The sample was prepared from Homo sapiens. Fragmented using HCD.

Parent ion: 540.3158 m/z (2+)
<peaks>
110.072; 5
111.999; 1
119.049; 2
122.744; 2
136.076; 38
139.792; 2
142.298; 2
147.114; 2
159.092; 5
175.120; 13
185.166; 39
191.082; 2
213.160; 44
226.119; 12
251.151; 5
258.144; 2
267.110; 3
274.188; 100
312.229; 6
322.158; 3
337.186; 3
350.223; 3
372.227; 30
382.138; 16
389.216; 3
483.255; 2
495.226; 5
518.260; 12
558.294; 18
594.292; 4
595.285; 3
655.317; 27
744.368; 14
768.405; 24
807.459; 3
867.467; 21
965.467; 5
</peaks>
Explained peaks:
m/z 175.120: y1
m/z 274.188: y2
m/z 389.216: y3
m/z 518.260: y4
m/z 655.317: y5
m/z 768.405: y6
m/z 867.467: y7
m/z 213.160: b2
m/z 312.229: b3
m/z 185.166: a2
m/z 251.151: LH internal
m/z 267.110: HE internal
m/z 350.223: VLH internal
m/z 382.138: HED internal
m/z 110.072: Imm-H
Plausible peptides:
1. LVVLHEDVR	0.99
Modifications: none; Chemical formula: C48H82N14O14; Monoisotopic mass: 1078.6135 Da; Error: +3.3 ppm; Explained intensity: 67%; Protein: Medium-chain acyl-CoA ligase ACSF2, mitochondrial (ACSF2, Q96CM8); Protein's organism: Homo sapiens; Precursor neutral mass: 1078.617 Da